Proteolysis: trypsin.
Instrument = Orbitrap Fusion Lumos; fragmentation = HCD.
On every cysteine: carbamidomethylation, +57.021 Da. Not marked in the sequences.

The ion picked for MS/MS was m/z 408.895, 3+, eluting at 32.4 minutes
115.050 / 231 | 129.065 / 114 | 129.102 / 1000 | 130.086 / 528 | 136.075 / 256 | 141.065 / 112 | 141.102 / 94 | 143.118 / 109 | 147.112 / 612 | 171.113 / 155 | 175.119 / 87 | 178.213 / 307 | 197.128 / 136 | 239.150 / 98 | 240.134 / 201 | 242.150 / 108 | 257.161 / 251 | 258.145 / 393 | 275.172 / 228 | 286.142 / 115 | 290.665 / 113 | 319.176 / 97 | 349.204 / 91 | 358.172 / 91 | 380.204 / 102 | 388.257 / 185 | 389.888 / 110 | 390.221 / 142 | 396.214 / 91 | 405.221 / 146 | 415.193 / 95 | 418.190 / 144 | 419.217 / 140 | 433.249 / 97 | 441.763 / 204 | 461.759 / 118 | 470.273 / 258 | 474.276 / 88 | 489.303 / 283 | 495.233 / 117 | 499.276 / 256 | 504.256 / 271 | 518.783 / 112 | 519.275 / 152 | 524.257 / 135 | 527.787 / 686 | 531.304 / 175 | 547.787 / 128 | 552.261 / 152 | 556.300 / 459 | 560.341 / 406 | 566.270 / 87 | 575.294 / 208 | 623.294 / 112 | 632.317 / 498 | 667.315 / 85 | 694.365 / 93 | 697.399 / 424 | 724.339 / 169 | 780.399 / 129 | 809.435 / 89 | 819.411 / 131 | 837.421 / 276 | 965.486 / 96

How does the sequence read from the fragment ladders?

Precursor neutral mass is 1223.663 Da (m/z 408.895, charge state 3+).

y series, C-terminal residue first, counted from water plus a proton (19.018):
y1 147.112: +128.094 = K
y2 275.172: +128.060 = Q
y3 388.257: +113.085 = L/I
y4 489.303: +101.046 = T
y5 560.341: +71.038 = A
y6 697.399: +137.058 = H
Whole peptide (MH+) minus the last y ion: 527.27 = residues not identified by this step

The b-ion series, read from the N-terminus, with a start of 1.007 (one proton):
b2 171.113: +170.106 = a gap, perhaps A + V, or G + L/I
b3 286.142: +115.029 = D
b 837.421: +551.279 = residues not identified by this step
Difference between MH+ less water and the last b ion: 369.24 = residues not identified by this step

Across the two ladders, b 286.142 to the complement of y 697.399: 242.14 = a gap, perhaps E + L/I, or K + N

Reading, N- to C-terminus: (170.106 Da)D(242.14 Da)HATLQK (unresolved stretches are given as masses). Each L may be isoleucine.

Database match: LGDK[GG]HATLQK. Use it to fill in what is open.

170.106 Da is LG, whose residues add up to 170.106.
242.14 Da is K[GG], whose residues add up to 242.138.
The whole peptide comes to 1223.662 Da, against 1223.663 measured.

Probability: 0.99
Peak annotations:
y(1)-H2O 129.102
y(1)-NH3 130.086
a(2) 143.118
y(1) 147.112
b(2) 171.113
internal-LQ 242.150
y(2)-H2O 257.161
a(3) 258.145
y(2) 275.172
b(3) 286.142
y(6)(2+) 349.204
internal-DK[GG] 358.172
internal-K[GG]H 380.204
y(3) 388.257
internal-GDK[GG] 415.193
b(7)(2+) 419.217
y(7)-NH3(2+) 461.759
y(7)(2+) 470.273
y(4) 489.303
internal-DK[GG]H 495.233
y(8)-H2O(2+) 518.783
y(8)-NH3(2+) 519.275
y(8)(2+) 527.787
y(9)-NH3(2+) 547.787
y(9)(2+) 556.300
y(5) 560.341
internal-DK[GG]HA 566.270
y(6) 697.399
b(7)-H2O 819.411
b(7) 837.421